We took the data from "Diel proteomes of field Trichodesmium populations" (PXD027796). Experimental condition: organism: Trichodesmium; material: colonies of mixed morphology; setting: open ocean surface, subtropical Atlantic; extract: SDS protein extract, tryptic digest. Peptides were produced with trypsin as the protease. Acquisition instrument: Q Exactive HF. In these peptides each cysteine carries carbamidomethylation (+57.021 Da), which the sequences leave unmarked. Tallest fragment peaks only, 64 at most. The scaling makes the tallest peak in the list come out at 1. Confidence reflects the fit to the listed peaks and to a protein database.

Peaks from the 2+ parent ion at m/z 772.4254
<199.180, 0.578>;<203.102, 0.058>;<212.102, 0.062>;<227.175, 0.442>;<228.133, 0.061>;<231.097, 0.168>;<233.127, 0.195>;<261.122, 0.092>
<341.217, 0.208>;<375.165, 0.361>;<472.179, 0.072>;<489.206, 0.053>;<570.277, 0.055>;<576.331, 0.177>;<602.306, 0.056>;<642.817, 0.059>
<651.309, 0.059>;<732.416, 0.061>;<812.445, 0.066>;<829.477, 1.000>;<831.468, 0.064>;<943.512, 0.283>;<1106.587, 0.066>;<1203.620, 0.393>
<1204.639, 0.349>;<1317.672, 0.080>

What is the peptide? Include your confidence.
IINPYNPGVTNTIK (firm)

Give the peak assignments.
199.180 -> a2 | 212.102 -> internal NP | 227.175 -> b2 | 228.133 -> internal IN | 233.127 -> internal PY-CO | 261.122 -> internal PY | 341.217 -> b3 | 375.165 -> internal NPY | 489.206 -> internal NPYN | 576.331 -> y5 | 732.416 -> y7 | 812.445 -> b7 | 829.477 -> y8 | 943.512 -> y9 | 1106.587 -> y10 | 1203.620 -> y11 | 1317.672 -> y12

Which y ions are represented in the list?
y5, y7, y8, y9, y10, y11 and y12.

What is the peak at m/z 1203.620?
What appears at m/z 1203.620 is y11, namely the last 11 residues (PYNPGVTNTIK), charge 1+.